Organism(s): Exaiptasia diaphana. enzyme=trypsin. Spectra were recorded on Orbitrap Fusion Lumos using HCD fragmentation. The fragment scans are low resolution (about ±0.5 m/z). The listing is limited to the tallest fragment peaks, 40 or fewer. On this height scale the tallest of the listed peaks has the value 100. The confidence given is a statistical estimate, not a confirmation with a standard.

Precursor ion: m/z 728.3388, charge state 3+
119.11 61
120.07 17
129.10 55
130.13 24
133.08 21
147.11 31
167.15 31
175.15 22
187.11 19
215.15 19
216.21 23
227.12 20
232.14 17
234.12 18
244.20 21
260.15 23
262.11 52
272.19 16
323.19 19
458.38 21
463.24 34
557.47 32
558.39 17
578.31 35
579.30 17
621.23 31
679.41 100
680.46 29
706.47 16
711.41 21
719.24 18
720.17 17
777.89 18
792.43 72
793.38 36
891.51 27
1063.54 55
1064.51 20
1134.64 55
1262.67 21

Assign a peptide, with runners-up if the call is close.
SKELVTC(cam)SSQGDVLTDC(cam)QR 0.99

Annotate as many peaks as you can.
{"175.15": "y1", "463.24": "y3", "232.14": "y3 2+", "578.31": "y4", "679.41": "y5", "792.43": "y6", "891.51": "y7", "1063.54": "y9", "216.21": "b2", "458.38": "b4", "557.47": "b5", "579.30": "y4 13C", "680.46": "y5 13C", "793.38": "y6 13C", "1064.51": "y9 13C"}

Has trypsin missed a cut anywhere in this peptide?
1; cleavage was missed after K2.

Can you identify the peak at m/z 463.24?
That peak, m/z 463.24, is y3: the last 3 residues (CQR), charge 1+.